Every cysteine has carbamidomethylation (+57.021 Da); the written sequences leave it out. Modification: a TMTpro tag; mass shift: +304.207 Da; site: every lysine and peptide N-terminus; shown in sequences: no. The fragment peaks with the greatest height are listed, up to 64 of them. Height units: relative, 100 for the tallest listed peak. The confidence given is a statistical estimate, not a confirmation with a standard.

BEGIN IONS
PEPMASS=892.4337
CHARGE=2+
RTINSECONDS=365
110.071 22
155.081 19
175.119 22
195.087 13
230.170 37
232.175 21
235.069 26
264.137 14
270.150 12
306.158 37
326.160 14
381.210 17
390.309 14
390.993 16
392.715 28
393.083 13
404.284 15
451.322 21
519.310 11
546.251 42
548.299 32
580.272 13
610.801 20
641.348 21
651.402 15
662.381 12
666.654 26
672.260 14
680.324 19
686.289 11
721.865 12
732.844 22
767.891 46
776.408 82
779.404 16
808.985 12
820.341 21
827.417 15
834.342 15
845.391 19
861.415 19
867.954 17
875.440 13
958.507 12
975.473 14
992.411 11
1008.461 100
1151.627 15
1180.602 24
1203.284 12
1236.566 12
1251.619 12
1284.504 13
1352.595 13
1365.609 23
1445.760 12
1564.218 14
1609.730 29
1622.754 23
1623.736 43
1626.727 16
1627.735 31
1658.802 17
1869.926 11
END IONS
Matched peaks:
y(1)+ 175.119
y(2)+ 306.158
b(2)+ 548.299
b(4)+ 776.408
y(8)+ 1008.461
y(10)+ 1236.566
y(11)+ 1365.609
Candidate sequences:
#1 NEIDMSNIQEMR	70%
Neutral mass: 1782.853 Da

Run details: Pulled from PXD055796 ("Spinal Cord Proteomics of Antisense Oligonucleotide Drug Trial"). The sample was obtained from Homo sapiens. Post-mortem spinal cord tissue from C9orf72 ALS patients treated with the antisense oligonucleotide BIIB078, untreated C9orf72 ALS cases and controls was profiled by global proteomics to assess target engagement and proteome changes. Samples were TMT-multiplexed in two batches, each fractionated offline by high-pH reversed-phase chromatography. The sample was digested using trypsin. Spectra from Orbitrap Astral, fragmentation method HCD.